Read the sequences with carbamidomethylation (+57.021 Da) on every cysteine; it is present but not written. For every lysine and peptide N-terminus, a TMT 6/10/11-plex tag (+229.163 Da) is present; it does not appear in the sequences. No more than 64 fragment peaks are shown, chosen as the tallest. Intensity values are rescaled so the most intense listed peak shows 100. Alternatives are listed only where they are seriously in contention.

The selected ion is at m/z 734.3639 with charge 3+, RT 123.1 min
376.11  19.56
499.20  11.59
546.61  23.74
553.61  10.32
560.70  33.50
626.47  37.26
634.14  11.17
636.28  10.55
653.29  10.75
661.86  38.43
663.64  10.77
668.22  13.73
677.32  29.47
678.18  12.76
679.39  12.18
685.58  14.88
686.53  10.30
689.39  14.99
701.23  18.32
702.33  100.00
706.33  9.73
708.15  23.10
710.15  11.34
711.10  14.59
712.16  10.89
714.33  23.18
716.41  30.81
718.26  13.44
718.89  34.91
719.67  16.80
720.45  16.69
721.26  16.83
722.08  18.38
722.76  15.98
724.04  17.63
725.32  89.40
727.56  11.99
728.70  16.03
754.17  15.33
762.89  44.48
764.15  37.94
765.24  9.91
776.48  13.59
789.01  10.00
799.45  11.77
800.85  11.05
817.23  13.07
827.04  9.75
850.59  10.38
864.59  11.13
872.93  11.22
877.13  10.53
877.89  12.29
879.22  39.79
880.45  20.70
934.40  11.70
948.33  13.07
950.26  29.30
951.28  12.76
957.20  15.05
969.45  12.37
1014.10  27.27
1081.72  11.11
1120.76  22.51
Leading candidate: TTVGTSTGWMADSPYELR (prob. 0.99)
Modified residues: only the fixed ones | Chemical formula: C93[13C]4H150N23[15N]O32S | Calculated monoisotopic mass: 2200.0673 Da | Mass error: +1.2 ppm | Precursor neutral mass: 2200.070 Da | Order taken from the database: T1-T5, S6-G8, P14-E16
Fragment annotation: 677.32 [y5]; 764.15 [y6]; 879.22 [y7]; 950.26 [y8]; 634.14 [y10^2+]; 689.39 [b5]; 934.40 [b8]; 560.70 [b9^2+]; 626.47 [b10^2+]; 661.86 [b11^2+]; 718.89 [b12^2+]; 762.89 [b13^2+]; 957.20 [b16^2+]; 1014.10 [b17^2+]; 678.18 [y5 isotope]; 765.24 [y6 isotope]; 951.28 [y8 isotope]

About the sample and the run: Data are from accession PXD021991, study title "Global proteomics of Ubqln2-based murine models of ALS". Species in the dataset: Homo sapiens and Mus musculus. Proteins were subjected to digestion with trypsin. MS2 fragmentation method: CID. Fragment tolerance: 0.5 m/z.